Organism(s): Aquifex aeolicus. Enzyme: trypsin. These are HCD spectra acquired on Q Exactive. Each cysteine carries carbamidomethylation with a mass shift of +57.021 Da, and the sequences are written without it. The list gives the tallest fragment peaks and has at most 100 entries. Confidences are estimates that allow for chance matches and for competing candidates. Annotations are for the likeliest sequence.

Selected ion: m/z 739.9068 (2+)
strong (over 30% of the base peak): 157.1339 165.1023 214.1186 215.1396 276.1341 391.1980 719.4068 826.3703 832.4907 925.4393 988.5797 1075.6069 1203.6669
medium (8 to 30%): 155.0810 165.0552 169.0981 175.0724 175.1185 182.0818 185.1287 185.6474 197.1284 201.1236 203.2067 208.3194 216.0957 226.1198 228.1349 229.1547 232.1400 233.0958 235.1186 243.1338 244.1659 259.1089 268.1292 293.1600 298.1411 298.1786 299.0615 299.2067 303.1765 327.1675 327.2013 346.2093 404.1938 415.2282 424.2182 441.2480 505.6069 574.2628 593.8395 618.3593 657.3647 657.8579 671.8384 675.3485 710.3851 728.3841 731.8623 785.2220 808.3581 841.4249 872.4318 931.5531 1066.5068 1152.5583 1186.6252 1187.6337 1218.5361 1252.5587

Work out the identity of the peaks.
175.1185 y1, 232.1400 y2, 259.1089 b2-NH3, 276.1341 b2, 303.1765 y3, 404.1938 b3, 618.3593 y6, 657.3647 y13-H2O++, 657.8579 y13-NH3++, 719.4068 y7, 832.4907 y8, 931.5531 y9, 988.5797 y10, 1075.6069 y11, 1186.6252 y12-NH3, 1187.6337 y12-NH3 13C, 1203.6669 y12

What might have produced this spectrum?
FQQSGVLTTTLAGR
Probability: 0.90

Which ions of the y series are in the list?
y1, y2, y3, y6, y7, y8, y9, y10, y11 and y12.